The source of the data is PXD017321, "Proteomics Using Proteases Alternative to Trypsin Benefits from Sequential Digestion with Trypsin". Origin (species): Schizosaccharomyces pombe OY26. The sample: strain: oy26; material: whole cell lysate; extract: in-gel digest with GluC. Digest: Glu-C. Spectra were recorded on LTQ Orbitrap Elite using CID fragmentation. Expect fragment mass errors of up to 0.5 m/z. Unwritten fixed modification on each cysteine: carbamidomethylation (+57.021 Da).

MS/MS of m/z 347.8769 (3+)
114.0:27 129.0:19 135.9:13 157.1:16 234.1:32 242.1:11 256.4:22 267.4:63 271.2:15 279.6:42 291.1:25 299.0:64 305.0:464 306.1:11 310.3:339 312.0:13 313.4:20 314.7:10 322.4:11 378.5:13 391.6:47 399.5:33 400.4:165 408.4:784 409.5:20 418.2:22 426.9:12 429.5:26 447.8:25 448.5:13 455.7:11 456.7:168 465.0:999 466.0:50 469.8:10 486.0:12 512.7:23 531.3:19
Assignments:
y3+: 418.2
y6++: 408.4
y7++: 465.0
y7+++: 310.3
b1+: 114.0
b4++: 256.4
b7++: 447.8
y7-NH3++: 456.7
Matches:
1. (ac)-ALKRINRE	firm
Chemical formula: C44H80N16O13; Monoisotopic mass: 1040.6091 Da; Share of listed intensity explained: 65%; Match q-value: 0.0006; From protein: Ubiquitin-conjugating enzyme E2 4 (ubc4, P46595); Residues: 2-9; Protein's organism: Schizosaccharomyces pombe; Neutral mass: 1040.609 Da